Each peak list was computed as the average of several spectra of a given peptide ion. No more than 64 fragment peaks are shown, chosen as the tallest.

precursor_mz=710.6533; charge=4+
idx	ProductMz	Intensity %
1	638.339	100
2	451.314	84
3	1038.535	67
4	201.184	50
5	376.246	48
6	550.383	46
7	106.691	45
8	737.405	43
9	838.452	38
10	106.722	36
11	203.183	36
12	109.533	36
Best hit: [+304.2054]-AFDVTAEIIGNVTDSPLIEVK[+304.2054] (prob. 90%)
Modified residues: an iTRAQ 8-plex tag on the N-terminus and an iTRAQ 8-plex tag on K21
Intensity explained: 68%
Bond coverage: 7 of 20
Protein match: Probable phosphoribosylformylglycinamidine synthase, chloroplastic/mitochondrial (At1g74260, Q9M8D3)
Species: Arabidopsis thaliana
Order not shown by the fragments: F2-D3, A6-E7, I8-E19
Interpreted peaks: 376.246: b1; 451.314: y1; 550.383: y2; 638.339: b3; 737.405: b4; 838.452: b5; 1038.535: b7

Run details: Derived from Arabidopsis thaliana. Peptides were fragmented with HCD.